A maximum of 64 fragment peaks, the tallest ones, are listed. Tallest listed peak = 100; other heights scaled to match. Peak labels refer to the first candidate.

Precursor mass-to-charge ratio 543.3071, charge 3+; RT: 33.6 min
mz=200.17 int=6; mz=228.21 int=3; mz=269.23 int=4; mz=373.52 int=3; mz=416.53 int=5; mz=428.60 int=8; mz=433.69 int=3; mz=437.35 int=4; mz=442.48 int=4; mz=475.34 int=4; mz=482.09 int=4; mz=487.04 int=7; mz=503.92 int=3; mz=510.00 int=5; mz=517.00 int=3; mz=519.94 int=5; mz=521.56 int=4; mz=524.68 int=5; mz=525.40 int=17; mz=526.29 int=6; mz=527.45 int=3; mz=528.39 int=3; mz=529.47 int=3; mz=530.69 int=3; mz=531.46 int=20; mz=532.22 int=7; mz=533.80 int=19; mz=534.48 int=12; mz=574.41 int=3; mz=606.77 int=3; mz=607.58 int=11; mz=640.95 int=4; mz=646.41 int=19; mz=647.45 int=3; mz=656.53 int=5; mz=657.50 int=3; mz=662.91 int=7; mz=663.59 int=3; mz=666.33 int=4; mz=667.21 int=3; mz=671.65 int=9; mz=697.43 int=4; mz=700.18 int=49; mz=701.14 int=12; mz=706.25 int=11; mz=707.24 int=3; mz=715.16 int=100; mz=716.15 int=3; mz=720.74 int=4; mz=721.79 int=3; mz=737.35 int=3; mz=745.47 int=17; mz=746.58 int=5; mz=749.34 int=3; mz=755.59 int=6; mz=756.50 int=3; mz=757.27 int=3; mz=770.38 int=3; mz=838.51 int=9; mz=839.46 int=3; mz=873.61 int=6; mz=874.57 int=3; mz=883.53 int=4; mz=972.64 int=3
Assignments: 200.17: b2; 416.53: y3; 428.60: y7-H2O++; 437.35: y7++; 487.04: y8++; 528.39: b5; 531.46: y4; 607.58: y10++; 646.41: y5; 647.45: y5 iso1; 656.53: b6; 657.50: b6 iso1; 671.65: y11++; 706.25: y12-H2O++; 715.16: y12++; 745.47: y6; 746.58: y6 iso1; 755.59: b7; 756.50: b7 iso1; 873.61: y7; 874.57: y7 iso1; 883.53: b8; 972.64: y8
Rank 1: AKSQLQVQVDDLKR
Certainty: high, 99%
Chemical formula: C69H122N22O23
Monoisotopic mass: 1626.9053 Da
Precursor error: -3.6 ppm
Intensity explained: 52%
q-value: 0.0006
Source protein: Paramyosin (CGI_10001653, K1QTC1)
Location: 283-296
Organism: Magallana gigas
Observed mass: 1626.899 Da
Order not shown by the fragments: A1-K2, L12-R14

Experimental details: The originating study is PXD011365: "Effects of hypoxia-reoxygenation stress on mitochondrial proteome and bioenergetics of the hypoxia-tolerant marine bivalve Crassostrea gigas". Derived from Magallana gigas. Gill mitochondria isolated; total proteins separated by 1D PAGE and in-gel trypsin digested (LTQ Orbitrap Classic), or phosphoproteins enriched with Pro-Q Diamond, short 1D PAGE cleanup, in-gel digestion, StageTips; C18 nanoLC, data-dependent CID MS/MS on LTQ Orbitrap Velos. Sample details: material: gill mitochondria. Protein digestion was performed with trypsin. The fragments were produced by CID. Expect fragment mass errors of up to 0.5 m/z.